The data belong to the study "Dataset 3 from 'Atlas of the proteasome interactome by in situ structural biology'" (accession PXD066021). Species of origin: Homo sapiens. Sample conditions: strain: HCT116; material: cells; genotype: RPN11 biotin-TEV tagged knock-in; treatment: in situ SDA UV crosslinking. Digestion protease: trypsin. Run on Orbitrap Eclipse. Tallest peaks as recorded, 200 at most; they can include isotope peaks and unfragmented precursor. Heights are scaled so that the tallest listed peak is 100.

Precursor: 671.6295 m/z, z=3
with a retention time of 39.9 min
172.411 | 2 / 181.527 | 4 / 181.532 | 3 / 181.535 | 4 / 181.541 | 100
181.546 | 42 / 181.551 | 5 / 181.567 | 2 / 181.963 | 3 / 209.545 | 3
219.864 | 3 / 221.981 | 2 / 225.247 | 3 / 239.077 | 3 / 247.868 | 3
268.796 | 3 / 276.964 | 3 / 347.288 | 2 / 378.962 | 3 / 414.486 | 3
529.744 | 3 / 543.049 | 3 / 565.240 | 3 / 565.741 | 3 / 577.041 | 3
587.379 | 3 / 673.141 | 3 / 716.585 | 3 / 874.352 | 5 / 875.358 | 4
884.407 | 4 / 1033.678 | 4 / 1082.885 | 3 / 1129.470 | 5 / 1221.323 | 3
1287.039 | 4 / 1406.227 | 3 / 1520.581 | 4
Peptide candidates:
* PHIFQTC(cam)PSANYFDC(cam)R (toss-up)
Neutral mass: 2011.867 Da
Labelled peaks:
- y9 2+, 565.24
- y9 2+ isotope, 565.74
- y6, 874.35
- y6 isotope, 875.36
- b7, 884.41
- y9, 1129.47